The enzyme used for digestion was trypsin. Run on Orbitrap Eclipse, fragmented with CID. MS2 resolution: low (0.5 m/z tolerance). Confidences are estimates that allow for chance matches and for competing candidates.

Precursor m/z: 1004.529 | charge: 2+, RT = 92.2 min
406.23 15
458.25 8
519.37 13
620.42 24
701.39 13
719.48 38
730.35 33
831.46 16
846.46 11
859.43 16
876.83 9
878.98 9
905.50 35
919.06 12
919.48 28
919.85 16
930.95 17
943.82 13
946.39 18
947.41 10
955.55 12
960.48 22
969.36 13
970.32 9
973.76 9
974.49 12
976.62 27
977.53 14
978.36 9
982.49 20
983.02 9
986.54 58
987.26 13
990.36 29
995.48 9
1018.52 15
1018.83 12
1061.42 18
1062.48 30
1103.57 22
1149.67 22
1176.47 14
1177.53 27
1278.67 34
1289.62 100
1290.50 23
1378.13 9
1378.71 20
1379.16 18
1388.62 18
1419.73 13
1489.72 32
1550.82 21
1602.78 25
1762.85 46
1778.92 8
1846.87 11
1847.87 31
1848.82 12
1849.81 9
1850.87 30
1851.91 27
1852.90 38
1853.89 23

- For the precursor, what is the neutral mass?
  The m/z less the proton mass (1.00728), all multiplied by 2, is 2007.043 Da.

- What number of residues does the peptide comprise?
  15 residues in total.

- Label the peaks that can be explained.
  406.23,b1
458.25,y4
519.37,b2
620.42,b3
701.39,b4-H2O
719.48,b4
730.35,y7
859.43,y8
905.50,b5
990.36,y9
995.48,p-H2O²⁺
1018.52,b6
1103.57,y10
1149.67,b7
1278.67,b8
1289.62,y11
1290.50,y11 13C
1388.62,y12
1489.72,y13
1550.82,b11
1602.78,y14
1762.85,b13

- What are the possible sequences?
  (tmtpro)-TLTVWIMEGTNPDAR
Reliability: 99%

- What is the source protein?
  Sugar ABC transporter, sugar-binding protein (KY5_1999c, A0A291Q6B2), residues 40 to 54.

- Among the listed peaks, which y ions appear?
  y4, y7, y8, y9, y10, y11, y12, y13 and y14.

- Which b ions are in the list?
  b1, b2, b3, b4, b5, b6, b7, b8, b11 and b13.